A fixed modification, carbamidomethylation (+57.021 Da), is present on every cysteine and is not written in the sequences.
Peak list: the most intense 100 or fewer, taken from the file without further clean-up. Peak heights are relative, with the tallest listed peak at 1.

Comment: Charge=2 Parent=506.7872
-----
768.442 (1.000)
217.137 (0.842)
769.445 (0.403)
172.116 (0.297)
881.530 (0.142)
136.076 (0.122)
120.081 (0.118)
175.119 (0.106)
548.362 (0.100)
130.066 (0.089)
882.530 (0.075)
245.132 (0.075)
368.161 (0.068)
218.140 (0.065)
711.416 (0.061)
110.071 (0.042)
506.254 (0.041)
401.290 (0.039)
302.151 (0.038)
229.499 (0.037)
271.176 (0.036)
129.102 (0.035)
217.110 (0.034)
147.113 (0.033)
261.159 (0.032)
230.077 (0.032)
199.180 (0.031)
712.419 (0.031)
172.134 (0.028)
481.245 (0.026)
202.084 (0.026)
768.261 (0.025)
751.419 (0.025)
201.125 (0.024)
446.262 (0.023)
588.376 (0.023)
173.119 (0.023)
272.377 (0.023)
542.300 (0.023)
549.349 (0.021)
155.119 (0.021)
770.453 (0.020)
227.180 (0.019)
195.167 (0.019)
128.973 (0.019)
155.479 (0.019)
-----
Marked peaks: 175.119: y1 +R, 401.290: y3 +LI, 548.362: y4 +F, 711.416: y5 +Y, 768.442: y6 +G, 881.530: y7 +I, 245.132: b2 +MI, 302.151: b3 +G, 271.176: y2-NH3, 751.419: y6-NH3, 217.137: a2, 261.159: internal FL, 368.161: internal GYF, 481.245: internal IGYF, 120.081: immonium F, 136.076: immonium Y, 218.140: a2 isotope, 712.419: y5 isotope, 769.445: y6 isotope, 770.453: y6 2nd isotope, 882.530: y7 isotope
Assignment: MIGYFLIR - almost certain
Formula: C49H77N11O10S | Calculated mass: 1011.5576 Da | Matched intensity: 77% | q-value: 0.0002 | Measured neutral mass: 1011.560 Da | Stretches of unproven order: none

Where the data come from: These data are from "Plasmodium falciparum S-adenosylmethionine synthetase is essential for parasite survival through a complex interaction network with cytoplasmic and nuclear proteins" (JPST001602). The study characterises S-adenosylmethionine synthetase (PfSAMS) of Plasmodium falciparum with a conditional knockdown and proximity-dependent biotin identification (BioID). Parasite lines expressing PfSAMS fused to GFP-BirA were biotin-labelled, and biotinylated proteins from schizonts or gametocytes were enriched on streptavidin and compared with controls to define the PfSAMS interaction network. Sample conditions: organism: Plasmodium falciparum; strain: NF54; extract: streptavidin pull-down of biotinylated proteins; method: nanoLC-MS/MS Orbitrap Exploris 480 DDA positive mode. Proteins were subjected to digestion with trypsin. The experiment used HCD for fragmentation.